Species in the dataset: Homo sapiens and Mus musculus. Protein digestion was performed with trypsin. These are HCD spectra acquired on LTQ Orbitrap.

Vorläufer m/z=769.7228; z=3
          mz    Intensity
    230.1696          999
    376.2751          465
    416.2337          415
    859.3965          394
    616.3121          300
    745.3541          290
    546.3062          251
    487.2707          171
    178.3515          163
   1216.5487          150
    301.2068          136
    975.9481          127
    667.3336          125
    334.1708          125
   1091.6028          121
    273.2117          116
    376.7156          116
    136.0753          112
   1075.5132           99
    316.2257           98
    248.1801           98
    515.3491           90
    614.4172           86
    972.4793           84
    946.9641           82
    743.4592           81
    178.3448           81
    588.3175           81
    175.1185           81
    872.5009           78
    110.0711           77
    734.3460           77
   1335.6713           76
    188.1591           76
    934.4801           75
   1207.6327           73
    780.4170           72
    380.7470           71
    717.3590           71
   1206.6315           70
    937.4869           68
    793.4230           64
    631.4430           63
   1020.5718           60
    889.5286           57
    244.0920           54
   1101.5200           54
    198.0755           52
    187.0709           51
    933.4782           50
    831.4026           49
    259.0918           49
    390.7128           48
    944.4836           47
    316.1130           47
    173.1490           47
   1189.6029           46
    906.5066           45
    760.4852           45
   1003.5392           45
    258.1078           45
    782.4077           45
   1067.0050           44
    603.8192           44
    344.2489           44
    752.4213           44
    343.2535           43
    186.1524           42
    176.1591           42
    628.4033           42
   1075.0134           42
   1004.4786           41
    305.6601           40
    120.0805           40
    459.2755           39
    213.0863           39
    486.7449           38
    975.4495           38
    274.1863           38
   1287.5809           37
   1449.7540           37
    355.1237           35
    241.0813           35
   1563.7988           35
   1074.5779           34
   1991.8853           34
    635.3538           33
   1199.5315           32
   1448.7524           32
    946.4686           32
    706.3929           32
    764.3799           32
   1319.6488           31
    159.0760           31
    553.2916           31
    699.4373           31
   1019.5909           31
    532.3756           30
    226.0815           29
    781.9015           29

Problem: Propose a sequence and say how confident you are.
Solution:
- [TMT6plex]-ADAEENLEDAMEEVRK[TMT6plex], 99%

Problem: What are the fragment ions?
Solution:
159.0760 internal DA-CO
187.0709 internal DA
226.0815 internal EN-H2O
230.1696 whole tag
241.0813 internal EE-H2O
244.0920 internal EN
259.0918 internal EE
273.2117 a1
301.2068 b1
316.1130 internal DAE
316.2257 y3^2
376.2751 y1
380.7470 y4^2
416.2337 b2
459.2755 a3
487.2707 b3
515.3491 y2-NH3
532.3756 y2
546.3062 y7^2
588.3175 a4
603.8192 y8^2
614.4172 y3-NH3
616.3121 b4
631.4430 y3
717.3590 a5
743.4592 y4-NH3
745.3541 b5
760.4852 y4
781.9015 y11^2
782.4077 y11^2 M+1
831.4026 a6
859.3965 b6
872.5009 y5-NH3
889.5286 y5
944.4836 a7
946.4686 y14^2
972.4793 b7
1003.5392 y6-NH3
1020.5718 y6
1074.5779 y7-NH3
1091.6028 y7
1101.5200 b8
1189.6029 y8-NH3
1199.5315 b9-NH3
1206.6315 y8
1207.6327 y8 M+1
1216.5487 b9
1287.5809 b10
1335.6713 y9
1448.7524 y10
1449.7540 y10 M+1

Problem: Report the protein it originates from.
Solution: G-protein coupled receptor-associated protein LMBRD2 (LMBRD2, Q68DH5, Homo sapiens), residues 238 to 253.